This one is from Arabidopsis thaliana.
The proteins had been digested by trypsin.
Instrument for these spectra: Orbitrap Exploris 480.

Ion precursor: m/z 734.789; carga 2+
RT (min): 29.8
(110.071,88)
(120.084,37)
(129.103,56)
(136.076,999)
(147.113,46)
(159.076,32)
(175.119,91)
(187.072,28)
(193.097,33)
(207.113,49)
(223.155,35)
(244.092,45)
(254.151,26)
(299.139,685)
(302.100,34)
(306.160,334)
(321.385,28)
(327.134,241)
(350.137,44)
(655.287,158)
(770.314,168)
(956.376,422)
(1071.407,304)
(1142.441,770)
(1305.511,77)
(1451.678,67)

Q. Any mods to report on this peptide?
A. No modifications to list.

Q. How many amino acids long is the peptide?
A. The peptide is 12 residues long.

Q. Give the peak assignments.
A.
  175.119 y1
  306.160 y2
  655.287 y5
  770.314 y6
  956.376 y8
  1071.407 y9
  1142.441 y10
  1305.511 y11
  327.134 b2
  299.139 a2
  159.076 internal-AD-CO
  187.072 internal-AD
  244.092 internal-ADG
  302.100 internal-DGE
  350.137 internal-YAD
  136.076 Y immonium

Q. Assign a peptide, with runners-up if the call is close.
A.
1. YYADGEDAYDMR, 99%

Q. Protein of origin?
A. N-terminal acetyltransferase A complex catalytic subunit NAA10 (NAA10, Q9FKI4), residues 137 to 148 (not unique: other genes encoding it, 1).

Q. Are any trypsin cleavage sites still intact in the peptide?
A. No, none.